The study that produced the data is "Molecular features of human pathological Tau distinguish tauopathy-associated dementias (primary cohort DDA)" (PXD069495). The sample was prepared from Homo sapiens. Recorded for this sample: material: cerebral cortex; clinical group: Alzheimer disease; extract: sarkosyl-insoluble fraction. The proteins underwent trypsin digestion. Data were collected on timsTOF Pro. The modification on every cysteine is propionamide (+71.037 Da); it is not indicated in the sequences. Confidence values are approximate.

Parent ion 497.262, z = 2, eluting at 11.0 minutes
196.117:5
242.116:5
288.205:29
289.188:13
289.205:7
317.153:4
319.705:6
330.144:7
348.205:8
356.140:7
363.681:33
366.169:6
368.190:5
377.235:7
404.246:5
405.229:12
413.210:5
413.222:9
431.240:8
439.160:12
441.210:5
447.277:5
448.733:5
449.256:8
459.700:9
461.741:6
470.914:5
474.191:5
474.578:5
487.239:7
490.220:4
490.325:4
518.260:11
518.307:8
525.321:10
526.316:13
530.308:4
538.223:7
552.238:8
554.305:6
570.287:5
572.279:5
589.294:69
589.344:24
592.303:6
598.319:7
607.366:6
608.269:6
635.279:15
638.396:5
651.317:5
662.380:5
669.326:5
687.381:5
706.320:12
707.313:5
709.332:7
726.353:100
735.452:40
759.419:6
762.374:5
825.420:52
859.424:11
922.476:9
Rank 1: APVHADDLR
Reliability: 99%
Alternatives: none
Modifications: none | Share of listed intensity explained: 51% | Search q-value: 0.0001 | Protein: Solute carrier family 12 member 2 (SLC12A2, P55011) | Species: Homo sapiens | Order not fixed by the main ion series: L8-R9
Peak assignments:
196.117:5 (none)
242.116:5 (none)
288.205:29 (y2)
289.188:13 (none)
289.205:7 (none)
317.153:4 (none)
319.705:6 (none)
330.144:7 (none)
348.205:8 (none)
356.140:7 (none)
363.681:33 (y6²⁺)
366.169:6 (none)
368.190:5 (none)
377.235:7 (none)
404.246:5 (none)
405.229:12 (b4)
413.210:5 (y7²⁺)
413.222:9 (none)
431.240:8 (none)
439.160:12 (internal-HADD)
441.210:5 (none)
447.277:5 (none)
448.733:5 (none)
449.256:8 (none)
459.700:9 (none)
461.741:6 (y8²⁺)
470.914:5 (none)
474.191:5 (none)
474.578:5 (none)
487.239:7 (none)
490.220:4 (none)
490.325:4 (none)
518.260:11 (y4)
518.307:8 (none)
525.321:10 (none)
526.316:13 (none)
530.308:4 (none)
538.223:7 (none)
552.238:8 (none)
554.305:6 (none)
570.287:5 (none)
572.279:5 (y5-NH3)
589.294:69 (y5)
589.344:24 (none)
592.303:6 (none)
598.319:7 (none)
607.366:6 (none)
608.269:6 (none)
635.279:15 (internal-PVHADD)
638.396:5 (none)
651.317:5 (none)
662.380:5 (none)
669.326:5 (none)
687.381:5 (none)
706.320:12 (b7)
707.313:5 (none)
709.332:7 (y6-NH3)
726.353:100 (y6)
735.452:40 (none)
759.419:6 (none)
762.374:5 (none)
825.420:52 (y7)
859.424:11 (none)
922.476:9 (y8)